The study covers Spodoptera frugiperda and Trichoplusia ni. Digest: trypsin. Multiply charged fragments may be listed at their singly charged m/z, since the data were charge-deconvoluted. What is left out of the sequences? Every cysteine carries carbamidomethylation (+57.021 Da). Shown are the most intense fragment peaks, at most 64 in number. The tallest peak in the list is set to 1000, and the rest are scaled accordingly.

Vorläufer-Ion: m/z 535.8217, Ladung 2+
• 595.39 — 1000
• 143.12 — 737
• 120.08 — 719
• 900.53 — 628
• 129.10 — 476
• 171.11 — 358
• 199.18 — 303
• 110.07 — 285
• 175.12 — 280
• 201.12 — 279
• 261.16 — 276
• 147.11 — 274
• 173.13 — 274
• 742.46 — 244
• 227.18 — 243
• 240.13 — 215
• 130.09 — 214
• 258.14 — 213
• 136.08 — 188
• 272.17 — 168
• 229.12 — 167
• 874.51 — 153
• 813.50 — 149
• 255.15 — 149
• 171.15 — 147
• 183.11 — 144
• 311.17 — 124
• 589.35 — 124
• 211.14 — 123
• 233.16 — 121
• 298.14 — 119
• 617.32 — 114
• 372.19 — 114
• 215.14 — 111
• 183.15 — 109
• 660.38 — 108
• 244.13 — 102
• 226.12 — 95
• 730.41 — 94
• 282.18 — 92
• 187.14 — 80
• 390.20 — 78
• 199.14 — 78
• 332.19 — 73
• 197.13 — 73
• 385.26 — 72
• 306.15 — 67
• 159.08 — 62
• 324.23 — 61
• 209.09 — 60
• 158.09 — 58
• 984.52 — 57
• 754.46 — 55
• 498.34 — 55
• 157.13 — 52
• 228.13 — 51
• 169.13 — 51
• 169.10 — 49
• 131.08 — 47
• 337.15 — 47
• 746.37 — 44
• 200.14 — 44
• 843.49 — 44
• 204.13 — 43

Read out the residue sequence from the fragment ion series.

A neutral mass of 1069.629 Da follows from the precursor at m/z 535.8217 with charge 2+.

The y ladder begins at 19.018 (water plus a proton) and is read from the C-terminus:
y1 175.12: +156.10 = R
y2 272.17: +97.05 = P
y3 385.26: +113.09 = L/I
y4 498.34: +113.08 = L/I
y5 595.39: +97.05 = P
y6 742.46: +147.07 = F
y7 813.50: +71.04 = A
y8 900.53: +87.03 = S
Delta mass, final y ion to intact peptide (MH+): 170.11 = a gap consistent with A + V, or G + L/I

Start at 1.007 (a proton) and follow the b series from the N-terminus:
b2 171.11: +170.10 = a gap consistent with A + V, or G + L/I
b3 258.14: +87.03 = S

Result: [170.10 Da]SAFPLLPR, incomplete where a mass is shown. Mass does not tell L from I, so L stands for either.

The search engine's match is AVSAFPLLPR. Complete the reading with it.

Gap 170.10 -> AV (170.106)
The whole peptide comes to 1069.628 Da, against 1069.629 measured.

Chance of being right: 99%
Peak labels: 175.12 y1; 272.17 y2; 385.26 y3; 498.34 y4; 595.39 y5; 742.46 y6; 813.50 y7; 900.53 y8; 171.11 b2; 258.14 b3; 158.09 y1-NH3; 255.15 y2-NH3; 240.13 b3-H2O; 311.17 b4-H2O; 143.12 a2; 131.08 internal SA-CO; 159.08 internal SA; 183.15 internal PL-CO; 199.18 internal LL-CO; 211.14 internal PL; 227.18 internal LL; 306.15 internal SAF; 324.23 internal PLL; 120.08 immonium F